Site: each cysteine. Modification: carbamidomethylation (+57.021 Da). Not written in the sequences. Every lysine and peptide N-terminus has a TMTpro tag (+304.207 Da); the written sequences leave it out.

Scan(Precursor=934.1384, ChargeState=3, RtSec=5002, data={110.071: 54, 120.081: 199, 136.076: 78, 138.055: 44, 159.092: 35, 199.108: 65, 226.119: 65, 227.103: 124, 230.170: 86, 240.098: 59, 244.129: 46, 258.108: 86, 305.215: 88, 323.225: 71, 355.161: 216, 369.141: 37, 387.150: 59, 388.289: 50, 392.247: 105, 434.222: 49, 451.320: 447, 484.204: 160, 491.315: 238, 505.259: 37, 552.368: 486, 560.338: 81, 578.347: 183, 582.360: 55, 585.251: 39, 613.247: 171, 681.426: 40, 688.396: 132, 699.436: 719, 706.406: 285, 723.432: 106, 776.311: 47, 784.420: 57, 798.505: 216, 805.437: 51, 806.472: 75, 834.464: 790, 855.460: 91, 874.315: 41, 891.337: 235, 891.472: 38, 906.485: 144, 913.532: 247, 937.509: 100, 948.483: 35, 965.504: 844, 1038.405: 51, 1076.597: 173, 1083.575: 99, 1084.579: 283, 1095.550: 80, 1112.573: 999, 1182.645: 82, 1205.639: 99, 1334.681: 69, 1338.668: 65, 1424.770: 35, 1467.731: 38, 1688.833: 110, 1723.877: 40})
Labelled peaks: 451.320: y1, 552.368: y2, 699.436: y3, 798.505: y4, 913.532: y5, 1076.597: y6, 1205.639: y7, 1334.681: y8, 1688.833: y11, 392.247: b1, 491.315: b2, 578.347: b3, 706.406: b4, 834.464: b5, 965.504: b6, 1112.573: b7, 1338.668: b9, 681.426: y3-H2O, 560.338: b3-H2O, 688.396: b4-H2O, 948.483: b6-NH3, 1095.550: b7-NH3, 806.472: a5, 937.509: a6, 1084.579: a7, 199.108: int. PE-CO, 227.103: int. PE, 240.098: int. EQ-H2O, 258.108: int. EQ, 355.161: int. PEQ, 369.141: int. EQE-H2O, 387.150: int. EQE, 484.204: int. PEQE, 613.247: int. PEQEE, 776.311: int. PEQEEY, 120.081: F immonium, 136.076: Y immonium, 305.215: cleaved tag
Matches:
1. SVSQQMFPEQEEYDVFTK, probability 99%
Mods: only the fixed ones; Formula: C113[13C]14H192N24[15N]4O40S; Precursor mass error: +0.4 ppm; Intensity explained: 83%; Cleavages seen: 16 of 17; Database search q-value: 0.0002; Neutral mass: 2799.393 Da; Residues whose order the peaks leave open: P8-E9

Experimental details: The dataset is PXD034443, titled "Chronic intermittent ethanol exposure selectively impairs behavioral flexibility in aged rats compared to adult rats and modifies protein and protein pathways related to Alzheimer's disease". The sample originates from Rattus norvegicus. Recorded for this sample: material: hippocampus; time: young adult (8 weeks old at start); tmt mix: ethanol gavage and water gavage rats; fraction: 21. Digestion protease: trypsin. Instrument for these spectra: Q Exactive HF.